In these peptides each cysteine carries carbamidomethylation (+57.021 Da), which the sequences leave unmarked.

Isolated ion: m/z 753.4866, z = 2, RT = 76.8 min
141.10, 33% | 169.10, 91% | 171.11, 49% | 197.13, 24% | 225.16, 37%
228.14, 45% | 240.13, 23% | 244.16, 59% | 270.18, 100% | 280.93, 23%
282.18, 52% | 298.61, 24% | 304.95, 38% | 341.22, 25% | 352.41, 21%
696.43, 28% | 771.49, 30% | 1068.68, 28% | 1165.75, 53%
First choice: IGVAPAIISLTLLPK - 90%
Elemental formula: C72H128N16O18
Monoisotopic mass: 1504.9593 Da
Intensity explained: 63%
Bonds covered: 6 of 14
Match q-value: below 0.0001
Order not fixed by the main ion series: I1-G2, A6-I8, S9-L13, P14-K15
What each peak is:
ion	m/z
y2	244.16
y7	771.49
y10	1068.68
y11	1165.75
b2	171.11
b3	270.18
b4	341.22
internal-AP-CO	141.10
internal-AP	169.10
internal-APA	240.13

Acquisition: Taxonomy: Mycobacterium tuberculosis. Proteogenomic and multi-omics characterisation of Mycobacterium tuberculosis strain RUS_B0, a representative of the Beijing B0/W148 cluster, compared with reference strain H37Rv. Label-free proteomics of cultured cells was combined with genome and RNA-seq data to find expression differences, correct gene start sites and identify new genes; the H37Rv proteome came from a separate dataset. Experimental condition: material: cells; medium: Middlebrook 7H9 with OADC; extract: whole-cell lysate, in-gel trypsin digest. enzyme=trypsin. Acquired on Q Exactive.